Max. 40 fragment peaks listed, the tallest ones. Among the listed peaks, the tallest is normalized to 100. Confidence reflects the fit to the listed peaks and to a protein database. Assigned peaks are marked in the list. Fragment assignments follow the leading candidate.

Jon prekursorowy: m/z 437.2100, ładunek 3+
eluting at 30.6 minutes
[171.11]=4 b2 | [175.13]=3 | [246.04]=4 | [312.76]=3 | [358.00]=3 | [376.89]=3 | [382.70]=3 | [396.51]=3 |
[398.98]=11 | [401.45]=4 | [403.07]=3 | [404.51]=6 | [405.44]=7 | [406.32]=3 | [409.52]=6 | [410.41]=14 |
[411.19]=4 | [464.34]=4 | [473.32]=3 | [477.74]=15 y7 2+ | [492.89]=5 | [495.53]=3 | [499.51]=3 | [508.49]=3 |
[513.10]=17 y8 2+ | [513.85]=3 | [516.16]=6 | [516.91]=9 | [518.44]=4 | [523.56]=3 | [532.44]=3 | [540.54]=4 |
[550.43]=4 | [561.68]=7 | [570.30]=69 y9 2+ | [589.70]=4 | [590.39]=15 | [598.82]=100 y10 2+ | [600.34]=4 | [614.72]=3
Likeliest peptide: LGNADSFH(cam)YTK
Confidence in the match: likely
Other candidates: LGNAD(cam)SFHYTK, unlikely

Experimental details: The study's record names Mus musculus and Rattus norvegicus. Recorded for this sample: material: brain membrane fraction; treatment: affinity purification with anti-RTN4R; method: Orbitrap Elite, CID top10. Enzyme: trypsin. Fragments were measured at unit resolution, so match them within 0.5 m/z.